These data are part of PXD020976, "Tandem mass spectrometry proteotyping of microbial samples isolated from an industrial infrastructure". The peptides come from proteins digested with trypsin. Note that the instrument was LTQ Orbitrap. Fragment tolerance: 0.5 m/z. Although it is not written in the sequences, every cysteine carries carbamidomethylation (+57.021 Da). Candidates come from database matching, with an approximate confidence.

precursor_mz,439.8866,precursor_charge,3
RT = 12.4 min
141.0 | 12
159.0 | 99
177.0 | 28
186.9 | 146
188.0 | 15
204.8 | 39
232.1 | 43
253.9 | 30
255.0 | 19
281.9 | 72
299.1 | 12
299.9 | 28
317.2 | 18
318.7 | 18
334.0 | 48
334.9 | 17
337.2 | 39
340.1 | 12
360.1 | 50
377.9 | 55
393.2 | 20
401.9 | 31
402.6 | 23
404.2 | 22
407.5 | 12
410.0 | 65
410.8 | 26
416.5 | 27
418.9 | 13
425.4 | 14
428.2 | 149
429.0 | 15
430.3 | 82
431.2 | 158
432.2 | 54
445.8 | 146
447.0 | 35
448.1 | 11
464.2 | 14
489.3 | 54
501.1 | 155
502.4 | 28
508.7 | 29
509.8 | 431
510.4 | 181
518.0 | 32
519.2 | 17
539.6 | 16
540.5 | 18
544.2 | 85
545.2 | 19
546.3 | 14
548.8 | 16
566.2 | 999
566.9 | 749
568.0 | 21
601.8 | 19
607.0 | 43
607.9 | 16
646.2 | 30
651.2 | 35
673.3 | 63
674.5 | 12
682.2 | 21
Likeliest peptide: DALQAHYDSLGK
Conf.: almost certain, 99%
Theoretical neutral mass: 1316.6361 Da
Precursor mass error: +1.4 ppm
Matched intensity: 42%
Bonds covered: 5 of 11
Neutral mass: 1316.638 Da
Order not shown by the fragments: D1-A2, A5-H6, Y7-D8, S9-K12
Fragment assignments: 404.2 [y4], 682.2 [y6], 445.8 [y8²⁺], 509.8 [y9²⁺], 566.2 [y10²⁺], 186.9 [b2], 428.2 [b4], 159.0 [a2 or y3²⁺], 429.0 [b4 iso1]